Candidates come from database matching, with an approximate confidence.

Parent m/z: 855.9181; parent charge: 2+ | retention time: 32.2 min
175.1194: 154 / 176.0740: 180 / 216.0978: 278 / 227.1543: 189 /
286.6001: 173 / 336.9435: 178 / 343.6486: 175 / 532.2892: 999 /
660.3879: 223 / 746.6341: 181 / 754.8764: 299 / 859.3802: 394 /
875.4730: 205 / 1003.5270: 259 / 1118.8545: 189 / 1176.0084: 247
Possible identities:
* TTSETTSQSQKPPYR | probable
Mods: none
Formula: C71H115N21O28
Error: -0.2 ppm
Bonds covered: 6 of 14
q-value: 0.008
Measured neutral mass: 1709.822 Da
Annotation:
  175.12 y1
  216.10 int. SQ
  532.29 y4
  660.39 y5
  754.88 y13²⁺
  875.47 y7
  1003.53 y8

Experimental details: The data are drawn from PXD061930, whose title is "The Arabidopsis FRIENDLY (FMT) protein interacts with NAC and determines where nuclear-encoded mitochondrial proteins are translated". The sample was obtained from Arabidopsis thaliana. Sample details: material: seedlings; time: 8 days growth, 6 h biotin labelling; medium: liquid medium; extract: streptavidin-purified biotinylated proteins, on-bead trypsin digest. Digestion protease: trypsin. Mass spectrometer: Q Exactive Plus.